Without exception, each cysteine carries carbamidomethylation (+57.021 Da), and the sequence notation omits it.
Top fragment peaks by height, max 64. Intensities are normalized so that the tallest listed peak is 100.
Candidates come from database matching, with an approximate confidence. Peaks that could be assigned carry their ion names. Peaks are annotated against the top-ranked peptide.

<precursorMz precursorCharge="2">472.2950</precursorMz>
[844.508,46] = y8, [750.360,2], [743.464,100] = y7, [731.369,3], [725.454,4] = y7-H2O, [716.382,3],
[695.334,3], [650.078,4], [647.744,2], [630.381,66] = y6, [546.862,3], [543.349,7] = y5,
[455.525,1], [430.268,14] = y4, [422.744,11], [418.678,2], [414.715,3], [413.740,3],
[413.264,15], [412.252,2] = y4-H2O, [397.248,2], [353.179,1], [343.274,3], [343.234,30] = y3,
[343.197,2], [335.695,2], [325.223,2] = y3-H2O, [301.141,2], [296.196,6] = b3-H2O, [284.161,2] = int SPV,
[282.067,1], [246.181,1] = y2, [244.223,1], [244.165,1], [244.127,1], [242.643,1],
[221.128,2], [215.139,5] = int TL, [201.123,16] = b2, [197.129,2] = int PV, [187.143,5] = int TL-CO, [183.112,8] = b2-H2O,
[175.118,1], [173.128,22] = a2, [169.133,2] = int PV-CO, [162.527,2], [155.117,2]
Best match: VTLSLSPVK
Conf.: almost certain
Other possibilities: none in contention
Modified residues: none
Matched intensity: 81%
Cleavages seen: 7 of 8
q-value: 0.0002
Precursor neutral mass: 942.575 Da
Order taken from the database: V8-K9

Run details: The origin of the sample is Carassius carassius. The sample: material: brain; extract: phosphopeptides (TiO2 enrichment). enzyme=trypsin. The mass spectrometer used for acquisition was Q Exactive.